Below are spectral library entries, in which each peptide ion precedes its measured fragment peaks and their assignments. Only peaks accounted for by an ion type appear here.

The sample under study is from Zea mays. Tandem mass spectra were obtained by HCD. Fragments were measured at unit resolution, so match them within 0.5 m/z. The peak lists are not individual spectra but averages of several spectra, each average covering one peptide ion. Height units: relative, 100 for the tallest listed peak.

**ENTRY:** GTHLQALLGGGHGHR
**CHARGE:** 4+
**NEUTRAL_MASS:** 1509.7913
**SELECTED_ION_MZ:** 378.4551
m/z & 相対強度 % & 帰属 \\
175.16 & 100 & y1 \\
185.17 & 30 & y3^2+ \\
253.71 & 50 & y4^2+ \\
268.24 & 17 & a3 \\
278.16 & 18 & b3-H2O \\
296.20 & 66 & b3 \\
312.32 & 19 & y2 \\
339.31 & 92 & y7^2+ \\
352.25 & 13 & y3-NH3 or b7-H2O^2+ \\
369.28 & 83 & y3 \\
370.31 & 17 & y3 isotope \\
395.83 & 39 & y8^2+ \\
409.30 & 22 & b4 \\
503.35 & 15 & b11^2+ \\
506.42 & 15 & y4 \\
563.32 & 17 & y5 \\
608.40 & 33 & b6 or y12^2+ \\
620.33 & 14 & y6 \\
677.38 & 66 & y7 \\
678.31 & 21 & y7 isotope \\
$$$$
Confidence: 0.99

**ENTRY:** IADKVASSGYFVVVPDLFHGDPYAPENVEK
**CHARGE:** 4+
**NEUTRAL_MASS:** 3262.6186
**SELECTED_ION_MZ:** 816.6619
m/z & 相対強度 % & 帰属 \\
136.03 & 54 & imm(Y) \\
147.17 & 14 & y1 \\
185.19 & 13 & b2 \\
258.20 & 11 & y2-H2O \\
489.34 & 12 & y4 \\
527.43 & 12 & b5 \\
570.44 & 20 & b11^2+ or a6 \\
678.51 & 14 & y12^2+ \\
715.52 & 48 & y6 \\
716.48 & 16 & y6 isotope \\
786.48 & 14 & y7 \\
808.63 & 21 & y14^2+ \\
829.59 & 20 & b9 \\
866.28 & 10 & y15^2+ \\
881.57 & 11 & b17^2+ \\
914.70 & 100 & y16^2+ \\
964.23 & 37 & y17^2+ \\
992.58 & 44 & b10 \\
993.59 & 21 & b10 isotope \\
1013.76 & 21 & y18^2+ \\
1046.60 & 55 & y9 \\
1047.62 & 27 & y9 isotope \\
1063.48 & 11 & y19^2+ \\
1139.68 & 32 & b11 \\
1140.64 & 14 & b11 isotope \\
1218.65 & 20 & y11 \\
1219.64 & 12 & y11 isotope \\
1221.74 & 12 & b12-NH3 \\
1238.71 & 13 & b12 \\
1355.74 & 18 & y12 \\
$$$$
Confidence: 0.99